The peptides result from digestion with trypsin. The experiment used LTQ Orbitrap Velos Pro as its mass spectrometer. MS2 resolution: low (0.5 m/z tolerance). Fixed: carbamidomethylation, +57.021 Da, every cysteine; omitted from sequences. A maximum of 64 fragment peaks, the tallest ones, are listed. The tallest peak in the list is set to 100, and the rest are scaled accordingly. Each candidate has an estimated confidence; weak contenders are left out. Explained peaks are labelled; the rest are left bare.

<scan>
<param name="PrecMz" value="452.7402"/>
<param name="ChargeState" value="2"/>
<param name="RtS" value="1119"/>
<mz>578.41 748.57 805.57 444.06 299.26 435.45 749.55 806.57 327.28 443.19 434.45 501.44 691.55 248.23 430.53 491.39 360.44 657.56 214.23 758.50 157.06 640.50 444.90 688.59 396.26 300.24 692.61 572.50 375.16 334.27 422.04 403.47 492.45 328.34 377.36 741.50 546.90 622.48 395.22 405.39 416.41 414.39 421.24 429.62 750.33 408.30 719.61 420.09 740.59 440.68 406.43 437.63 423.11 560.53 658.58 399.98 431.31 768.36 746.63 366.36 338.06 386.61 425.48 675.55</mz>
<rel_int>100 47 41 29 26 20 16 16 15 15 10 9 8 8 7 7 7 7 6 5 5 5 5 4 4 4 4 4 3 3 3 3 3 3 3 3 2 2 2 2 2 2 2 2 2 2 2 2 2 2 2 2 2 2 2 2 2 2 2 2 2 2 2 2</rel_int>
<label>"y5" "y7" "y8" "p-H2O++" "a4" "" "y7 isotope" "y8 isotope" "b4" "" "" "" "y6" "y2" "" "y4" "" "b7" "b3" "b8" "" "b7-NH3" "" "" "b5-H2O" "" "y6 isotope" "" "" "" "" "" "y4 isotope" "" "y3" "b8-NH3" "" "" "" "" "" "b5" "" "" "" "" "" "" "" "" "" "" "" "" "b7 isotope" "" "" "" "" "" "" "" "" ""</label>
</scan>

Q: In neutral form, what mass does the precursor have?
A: Multiplying (m/z − 1.00728) by 2 gives a neutral mass of 903.466 Da.

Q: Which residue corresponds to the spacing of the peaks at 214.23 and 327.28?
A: Gap of 113.05 observed, consistent with residue mass 113.08 for leucine or isoleucine (L/I).

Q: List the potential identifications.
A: VGGISNETK
Confidence: 99%
Alternative assignments: none close

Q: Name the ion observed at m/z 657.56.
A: The annotation at m/z 657.56 is b7, which stands for the first 7 residues (VGGISNE), charge 1+.

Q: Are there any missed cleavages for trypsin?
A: No missed sites.

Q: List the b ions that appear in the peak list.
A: b3, b4, b5, b7 and b8.